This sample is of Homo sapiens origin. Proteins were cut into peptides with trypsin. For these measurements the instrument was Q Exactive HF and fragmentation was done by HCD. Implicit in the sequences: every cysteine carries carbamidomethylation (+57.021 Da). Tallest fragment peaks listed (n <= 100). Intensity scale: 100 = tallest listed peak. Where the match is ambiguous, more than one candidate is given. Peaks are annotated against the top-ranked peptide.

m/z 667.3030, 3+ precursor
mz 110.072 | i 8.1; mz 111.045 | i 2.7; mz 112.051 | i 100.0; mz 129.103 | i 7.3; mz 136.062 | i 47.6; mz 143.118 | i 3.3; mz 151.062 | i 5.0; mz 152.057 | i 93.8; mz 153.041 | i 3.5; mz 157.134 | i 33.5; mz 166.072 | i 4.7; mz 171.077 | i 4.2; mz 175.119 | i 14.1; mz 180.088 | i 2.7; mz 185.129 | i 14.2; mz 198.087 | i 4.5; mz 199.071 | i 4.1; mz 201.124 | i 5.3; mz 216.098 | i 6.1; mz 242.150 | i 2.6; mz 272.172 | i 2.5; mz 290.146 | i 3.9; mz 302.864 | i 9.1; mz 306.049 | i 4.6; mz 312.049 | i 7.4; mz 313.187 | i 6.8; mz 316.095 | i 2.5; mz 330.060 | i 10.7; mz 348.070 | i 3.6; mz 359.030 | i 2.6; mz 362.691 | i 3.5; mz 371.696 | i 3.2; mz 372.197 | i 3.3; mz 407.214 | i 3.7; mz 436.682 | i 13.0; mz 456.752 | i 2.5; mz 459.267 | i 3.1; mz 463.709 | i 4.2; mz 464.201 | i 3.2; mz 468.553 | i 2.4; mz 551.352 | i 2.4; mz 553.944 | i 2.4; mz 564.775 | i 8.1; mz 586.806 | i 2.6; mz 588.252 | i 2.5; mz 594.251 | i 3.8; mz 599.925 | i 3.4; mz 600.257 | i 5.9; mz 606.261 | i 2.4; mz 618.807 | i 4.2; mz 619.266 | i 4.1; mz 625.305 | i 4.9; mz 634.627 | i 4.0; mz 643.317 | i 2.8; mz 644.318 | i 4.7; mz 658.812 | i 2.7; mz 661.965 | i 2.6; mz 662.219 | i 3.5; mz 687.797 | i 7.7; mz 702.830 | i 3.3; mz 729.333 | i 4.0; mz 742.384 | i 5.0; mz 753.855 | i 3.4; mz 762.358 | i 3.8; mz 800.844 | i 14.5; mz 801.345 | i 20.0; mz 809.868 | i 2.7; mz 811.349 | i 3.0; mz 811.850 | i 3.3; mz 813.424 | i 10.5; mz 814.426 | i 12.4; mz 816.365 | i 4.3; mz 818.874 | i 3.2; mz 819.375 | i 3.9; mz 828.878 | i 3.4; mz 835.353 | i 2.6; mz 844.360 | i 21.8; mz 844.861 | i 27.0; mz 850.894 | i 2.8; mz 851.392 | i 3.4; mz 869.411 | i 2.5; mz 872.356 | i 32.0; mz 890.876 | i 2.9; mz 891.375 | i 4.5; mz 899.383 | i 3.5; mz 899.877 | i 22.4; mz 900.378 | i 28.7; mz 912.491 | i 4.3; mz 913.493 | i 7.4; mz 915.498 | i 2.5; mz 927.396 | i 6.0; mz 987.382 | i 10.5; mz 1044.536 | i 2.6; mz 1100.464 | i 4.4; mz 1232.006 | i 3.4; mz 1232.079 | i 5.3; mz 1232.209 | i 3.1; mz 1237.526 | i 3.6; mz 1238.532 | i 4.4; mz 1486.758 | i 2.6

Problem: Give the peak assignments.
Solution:
157.134	a(2)
872.356	y(6)
900.378	y(14)-17^2+i
844.861	y(13)^2+i
899.877	y(14)-17^2
844.360	y(13)^2
801.345	y(12)^2+i
800.844	y(12)^2
185.129	b(2)
175.119	y(1)
436.682	y(6)^2
987.382	y(7)
564.775	b(10)^2
110.072	imm. H
687.797	y(10)^2
313.187	b(3)
1100.464	y(8)
1238.532	y(9)+i
619.266	y(9)^2
729.333	int. PEHHID
290.146	y(2)
1237.526	y(9)
899.383	y(14)-18^2
662.219	y(4)
835.353	y(13)-18^2

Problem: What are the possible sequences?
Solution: ALQSPEHHIDPIY[Phospho]EDR (0.99)